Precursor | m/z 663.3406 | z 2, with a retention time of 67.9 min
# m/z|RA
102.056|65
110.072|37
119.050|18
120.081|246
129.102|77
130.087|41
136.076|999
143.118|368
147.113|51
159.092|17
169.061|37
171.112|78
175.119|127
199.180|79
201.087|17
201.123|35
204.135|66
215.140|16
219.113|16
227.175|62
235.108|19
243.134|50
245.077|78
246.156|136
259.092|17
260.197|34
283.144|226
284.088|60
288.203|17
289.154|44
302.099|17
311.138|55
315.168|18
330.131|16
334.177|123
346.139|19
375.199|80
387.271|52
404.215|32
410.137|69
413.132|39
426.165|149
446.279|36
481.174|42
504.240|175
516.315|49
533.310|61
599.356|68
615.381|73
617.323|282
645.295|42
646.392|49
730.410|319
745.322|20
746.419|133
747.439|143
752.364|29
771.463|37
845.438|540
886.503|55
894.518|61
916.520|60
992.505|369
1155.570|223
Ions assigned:
- 136.076: imm(Y)
- 845.438: y7
- 992.505: y8
- 143.118: a2
- 730.410: y6
- 617.323: y5
- 120.081: imm(F)
- 283.144: internal YF-CO
- 1155.570: y9
- 504.240: y4
- 426.165: internal YFD
- 246.156: y2
- 175.119: y1
- 334.177: b3
- 375.199: y3
- 199.180: internal IL-CO
- 171.112: b2
- 102.056: imm(E)
- 227.175: internal IL
- 311.138: internal YF
- 243.134: internal LE
- 259.092: internal EE
- 201.087: internal EA
- 330.131: internal EEA
- 215.140: internal LE-CO
Candidate sequences: {"GIYFDILEEAR": "secure"}
Modifications: none
Molecular formula: C61H92N14O19
Measured neutral mass: 1324.667 Da

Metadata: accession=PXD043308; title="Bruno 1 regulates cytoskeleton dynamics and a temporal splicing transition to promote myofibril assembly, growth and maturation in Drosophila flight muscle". Organism of origin: Drosophila melanogaster. Conditions of this sample: material: flight muscle. enzyme=trypsin. MS/MS on Q Exactive HF, fragmentation by HCD.